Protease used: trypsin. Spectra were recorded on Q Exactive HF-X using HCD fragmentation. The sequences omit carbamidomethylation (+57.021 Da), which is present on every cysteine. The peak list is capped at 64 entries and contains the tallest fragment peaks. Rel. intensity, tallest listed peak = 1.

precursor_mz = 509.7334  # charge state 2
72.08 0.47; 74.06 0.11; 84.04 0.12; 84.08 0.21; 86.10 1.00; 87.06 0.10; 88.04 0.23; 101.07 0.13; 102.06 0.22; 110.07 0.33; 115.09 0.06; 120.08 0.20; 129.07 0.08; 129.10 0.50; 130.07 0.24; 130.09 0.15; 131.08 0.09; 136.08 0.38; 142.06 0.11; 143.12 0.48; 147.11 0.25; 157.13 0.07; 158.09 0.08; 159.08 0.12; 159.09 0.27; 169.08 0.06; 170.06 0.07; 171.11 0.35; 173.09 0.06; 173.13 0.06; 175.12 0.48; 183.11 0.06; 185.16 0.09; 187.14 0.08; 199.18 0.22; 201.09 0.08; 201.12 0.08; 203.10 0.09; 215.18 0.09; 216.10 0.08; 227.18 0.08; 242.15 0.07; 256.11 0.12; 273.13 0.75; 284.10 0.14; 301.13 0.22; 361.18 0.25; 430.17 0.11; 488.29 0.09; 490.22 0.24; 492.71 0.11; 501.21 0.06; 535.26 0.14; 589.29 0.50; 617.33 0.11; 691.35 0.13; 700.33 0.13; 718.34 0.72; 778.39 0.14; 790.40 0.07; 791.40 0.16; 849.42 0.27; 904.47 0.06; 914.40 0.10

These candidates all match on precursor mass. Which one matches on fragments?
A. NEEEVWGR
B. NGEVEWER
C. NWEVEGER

C, namely NWEVEGER.

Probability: 99%
Ions assigned: 72.08: immonium V | 84.04: immonium E-H2O | 87.06: a1 | 102.06: immonium E | 158.09: y1-NH3 | 159.09: immonium W | 175.12: y1 | 273.13: a2 | 284.10: b2-NH3 | 301.13: b2 | 361.18: y3 | 430.17: b3 | 490.22: y4 | 589.29: y5 | 700.33: y6-H2O | 718.34: y6
Likely interfering peptide: AVASGVSLCR (2+, m/z 510.27): 171.11: b2 | 242.15: b3 | 535.26: y4 | 691.35: y6 | 778.39: y7 | 849.42: y8